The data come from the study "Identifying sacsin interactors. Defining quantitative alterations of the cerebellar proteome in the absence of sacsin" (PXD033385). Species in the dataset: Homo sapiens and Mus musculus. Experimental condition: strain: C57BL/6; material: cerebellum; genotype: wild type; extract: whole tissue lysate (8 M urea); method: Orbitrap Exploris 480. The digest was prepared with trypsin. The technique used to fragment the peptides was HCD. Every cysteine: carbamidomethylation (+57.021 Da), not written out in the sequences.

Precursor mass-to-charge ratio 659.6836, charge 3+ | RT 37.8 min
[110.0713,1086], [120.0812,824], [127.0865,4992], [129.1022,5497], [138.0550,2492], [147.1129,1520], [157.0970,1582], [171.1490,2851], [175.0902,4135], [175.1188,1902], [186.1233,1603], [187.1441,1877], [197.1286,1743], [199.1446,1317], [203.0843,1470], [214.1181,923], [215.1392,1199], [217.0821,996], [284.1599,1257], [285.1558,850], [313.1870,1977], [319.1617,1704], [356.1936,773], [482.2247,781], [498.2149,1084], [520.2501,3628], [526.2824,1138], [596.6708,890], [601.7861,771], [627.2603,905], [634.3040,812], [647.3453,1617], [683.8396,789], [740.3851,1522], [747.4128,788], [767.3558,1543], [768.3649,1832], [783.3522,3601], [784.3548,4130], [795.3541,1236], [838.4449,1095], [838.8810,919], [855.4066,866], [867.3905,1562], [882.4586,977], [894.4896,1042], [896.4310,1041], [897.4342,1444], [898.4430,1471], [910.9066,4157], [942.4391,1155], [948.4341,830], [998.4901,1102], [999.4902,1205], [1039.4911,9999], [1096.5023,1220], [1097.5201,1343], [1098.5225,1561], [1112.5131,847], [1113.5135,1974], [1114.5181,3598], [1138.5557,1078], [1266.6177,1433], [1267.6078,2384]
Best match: ITSPVLVGEENNVVHNQK
Confidence: highly likely, 90%
Mods: none; Calculated mass: 1976.0327 Da; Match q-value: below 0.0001; Precursor neutral mass: 1976.029 Da
Peaks accounted for: y1 +K at 147.1129, y4 +HNQ at 526.2824, y7 +NVV at 838.4449, y11 at 1267.6078, y11(2+) at 634.3040, y12(2+) +V at 683.8396, y13(2+) +L at 740.3851, b2 +IT at 215.1392, y1-18 at 129.1022, b2-18 at 197.1286, b3-18 at 284.1599, a2 at 187.1441, imm(H) at 110.0713